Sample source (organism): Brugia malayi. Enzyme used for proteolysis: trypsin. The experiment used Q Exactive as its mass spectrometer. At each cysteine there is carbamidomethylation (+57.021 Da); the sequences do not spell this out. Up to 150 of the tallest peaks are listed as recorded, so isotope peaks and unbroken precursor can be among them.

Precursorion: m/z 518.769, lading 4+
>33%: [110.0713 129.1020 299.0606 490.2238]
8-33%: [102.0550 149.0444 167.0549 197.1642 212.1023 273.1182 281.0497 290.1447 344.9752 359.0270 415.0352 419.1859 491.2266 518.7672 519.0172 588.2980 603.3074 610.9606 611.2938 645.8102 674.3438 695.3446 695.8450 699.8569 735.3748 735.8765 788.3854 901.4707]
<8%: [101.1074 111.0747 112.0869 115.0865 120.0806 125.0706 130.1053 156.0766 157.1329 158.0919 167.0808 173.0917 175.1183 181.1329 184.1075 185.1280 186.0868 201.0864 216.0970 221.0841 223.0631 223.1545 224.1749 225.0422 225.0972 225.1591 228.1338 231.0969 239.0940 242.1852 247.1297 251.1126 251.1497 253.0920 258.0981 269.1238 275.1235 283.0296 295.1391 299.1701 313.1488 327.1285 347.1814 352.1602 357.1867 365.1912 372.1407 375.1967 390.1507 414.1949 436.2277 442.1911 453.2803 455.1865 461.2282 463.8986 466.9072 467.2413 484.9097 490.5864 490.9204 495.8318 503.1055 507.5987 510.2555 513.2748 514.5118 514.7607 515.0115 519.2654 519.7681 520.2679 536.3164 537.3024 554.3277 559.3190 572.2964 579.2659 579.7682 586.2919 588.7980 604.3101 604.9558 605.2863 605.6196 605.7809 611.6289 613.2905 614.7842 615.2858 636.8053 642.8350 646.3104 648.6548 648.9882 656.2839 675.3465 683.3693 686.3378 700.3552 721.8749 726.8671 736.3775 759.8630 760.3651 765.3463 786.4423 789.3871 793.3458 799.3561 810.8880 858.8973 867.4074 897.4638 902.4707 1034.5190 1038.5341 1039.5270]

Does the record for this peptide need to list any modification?
Negative.

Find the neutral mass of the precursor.
2071.047 Da [(m/z − 1.00728) × 4].

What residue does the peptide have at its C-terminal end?
D, that is, aspartate.

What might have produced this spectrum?
KLPNTEVDHHLNAIAERD
Assignment confidence: confident

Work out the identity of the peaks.
101.1074 -> a1; 102.0550 -> immonium E; 110.0713 -> immonium H; 111.0747 -> immonium H isotope; 112.0869 -> immonium R-NH3; 224.1749 -> b2-H2O; 225.1591 -> b2-NH3; 242.1852 -> b2; 273.1182 -> y2-NH3; 290.1447 -> y2; 295.1391 -> PNT-H2O internal; 299.1701 -> LNA internal; 313.1488 -> PNT internal; 352.1602 -> VDH internal; 357.1867 -> AER internal; 365.1912 -> HLN internal; 390.1507 -> DHH internal; 419.1859 -> y3; 436.2277 -> HLNA internal; 442.1911 -> PNTE internal; 453.2803 -> b4; 463.8986 -> y12+++; 466.9072 -> b12+++; 467.2413 -> b12+++ isotope; 490.2238 -> y4; 490.5864 -> b13+++; 490.9204 -> b13+++ isotope; 491.2266 -> y4 isotope; 514.5118 -> parent-NH3++++; 514.7607 -> parent-NH3++++ isotope; 515.0115 -> parent-NH3++++ 2nd isotope; 518.7672 -> parent++++; 519.0172 -> parent++++ isotope; 519.2654 -> parent++++ 2nd isotope; 536.3164 -> b5-H2O; 537.3024 -> b5-NH3; 554.3277 -> b5; 586.2919 -> b10++; 588.2980 -> y10++; 588.7980 -> y10++ isotope; 603.3074 -> y5; 604.3101 -> y5 isotope; 610.9606 -> y16+++; 611.2938 -> y16+++ isotope; 611.6289 -> y16+++ 2nd isotope; 636.8053 -> y11-H2O++; 642.8350 -> b11++; 645.8102 -> y11++; 646.3104 -> y11++ isotope; 648.6548 -> y17+++; 648.9882 -> y17+++ isotope; 656.2839 -> PNTEVD internal; 674.3438 -> y6; 675.3465 -> y6 isotope; 683.3693 -> b6; 686.3378 -> y12-H2O++; 695.3446 -> y12++; 695.8450 -> y12++ isotope; 699.8569 -> b12++; 700.3552 -> b12++ isotope; 726.8671 -> b13-NH3++; 735.3748 -> b13++; 735.8765 -> b13++ isotope; 736.3775 -> b13++ 2nd isotope; 759.8630 -> y13++; 760.3651 -> y13++ isotope; 788.3854 -> y7; 789.3871 -> y7 isotope; 858.8973 -> y15-NH3++; 867.4074 -> y15++; 897.4638 -> b8; 901.4707 -> y8; 902.4707 -> y8 isotope; 1034.5190 -> b9; 1038.5341 -> y9

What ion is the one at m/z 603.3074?
It is y5 at m/z 603.3074: the last 5 residues (IAERD), charge 1+.

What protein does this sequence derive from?
Proteasome subunit alpha type-6 (Bm13674, A0A0H5S2H9), residues 1283 to 1300 (shared; other genes: 1).